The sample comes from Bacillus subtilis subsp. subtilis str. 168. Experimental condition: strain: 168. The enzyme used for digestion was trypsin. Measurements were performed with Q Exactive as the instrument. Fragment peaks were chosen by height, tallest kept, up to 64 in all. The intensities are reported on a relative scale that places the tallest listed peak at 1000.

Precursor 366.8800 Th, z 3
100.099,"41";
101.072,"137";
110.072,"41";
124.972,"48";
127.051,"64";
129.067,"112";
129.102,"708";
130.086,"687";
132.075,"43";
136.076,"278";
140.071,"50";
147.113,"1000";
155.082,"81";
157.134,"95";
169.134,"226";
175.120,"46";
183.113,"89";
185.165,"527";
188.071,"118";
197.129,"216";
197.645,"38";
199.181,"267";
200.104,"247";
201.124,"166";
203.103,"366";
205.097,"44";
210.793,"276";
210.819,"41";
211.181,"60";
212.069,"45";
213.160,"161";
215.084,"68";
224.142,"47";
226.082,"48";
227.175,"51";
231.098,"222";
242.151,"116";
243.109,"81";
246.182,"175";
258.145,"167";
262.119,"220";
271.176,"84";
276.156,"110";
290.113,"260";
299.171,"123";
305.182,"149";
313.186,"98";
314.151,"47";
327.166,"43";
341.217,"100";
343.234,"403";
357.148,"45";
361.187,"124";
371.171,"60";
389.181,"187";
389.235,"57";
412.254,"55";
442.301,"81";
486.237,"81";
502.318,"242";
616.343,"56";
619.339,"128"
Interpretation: VIAGAANNQLK - 0.98
Modified residues: none; Formula: C47H83N15O15; Monoisotopic mass: 1097.6193 Da; Cleavages seen: 5 of 10; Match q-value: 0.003; Protein: Leucine dehydrogenase (yqiT, P54531); Residues: 255-265; Species: Bacillus subtilis; Precursor neutral mass: 1097.618 Da
Peak assignments: 101.072 is imm Q, 129.102 is y_1-H2O, 130.086 is y_1-NH3, 147.113 is y_1, 185.165 is a_2, 200.104 is int(AGA), 213.160 is b_2, 242.151 is int(IAG), 313.186 is int(IAGA), 341.217 is b_4, 412.254 is b_5, 616.343 is y_5